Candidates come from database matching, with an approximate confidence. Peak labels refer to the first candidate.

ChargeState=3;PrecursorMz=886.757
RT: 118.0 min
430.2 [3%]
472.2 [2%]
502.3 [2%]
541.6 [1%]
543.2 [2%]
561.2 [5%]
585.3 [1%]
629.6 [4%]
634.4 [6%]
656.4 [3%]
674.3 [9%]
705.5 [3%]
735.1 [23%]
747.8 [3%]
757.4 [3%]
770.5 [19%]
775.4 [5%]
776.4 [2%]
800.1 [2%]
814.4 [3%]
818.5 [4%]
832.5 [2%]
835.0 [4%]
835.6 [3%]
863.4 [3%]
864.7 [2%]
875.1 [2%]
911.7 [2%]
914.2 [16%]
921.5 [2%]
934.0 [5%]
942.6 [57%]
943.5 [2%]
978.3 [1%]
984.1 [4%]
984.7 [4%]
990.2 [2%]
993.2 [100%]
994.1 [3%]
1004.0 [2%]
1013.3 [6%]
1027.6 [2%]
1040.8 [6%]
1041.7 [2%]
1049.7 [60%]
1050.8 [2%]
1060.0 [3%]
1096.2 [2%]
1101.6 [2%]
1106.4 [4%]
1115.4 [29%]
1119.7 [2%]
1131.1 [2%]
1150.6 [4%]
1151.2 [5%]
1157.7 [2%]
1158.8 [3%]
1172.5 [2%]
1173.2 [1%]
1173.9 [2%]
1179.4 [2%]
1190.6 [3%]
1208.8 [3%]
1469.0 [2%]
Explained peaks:
ion	m/z
y6	634.4
y7	705.5
y8	818.5
y11	1157.7
y14²⁺	735.1
y15²⁺	770.5
y16²⁺	835.0
y18²⁺	914.2
y19²⁺	942.6
y20²⁺	993.2
y21²⁺	1049.7
y23²⁺	1150.6
b6	561.2
b7	674.3
b8	775.4
b13	1190.6
y20-H2O²⁺	984.1
b6-H2O	543.2
b8-H2O	757.4
b9-H2O	814.4
y22²⁺ or b23²⁺	1115.4
b8 13C	776.4
Ranked matches:
- GDADAMITGGTEAPITHMAIAGFSASR(+10) (confidence 99%)
Elemental formula: C105[13C]6H178N28[15N]4O39S2
Bond coverage: 12 of 26
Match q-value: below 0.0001
Precursor neutral mass: 2657.249 Da
Order not shown by the fragments: G1-D4, A5-M6, G10-T11, P14-T16, H17-A19, G22-R27

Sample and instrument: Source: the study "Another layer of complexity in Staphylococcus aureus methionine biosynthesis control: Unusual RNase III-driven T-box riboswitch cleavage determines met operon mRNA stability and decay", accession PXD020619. Organism(s): Staphylococcus aureus subsp. aureus str. Newman. The digestion used trypsin. Frag. method: CID. The fragment scans are low resolution (about ±0.5 m/z).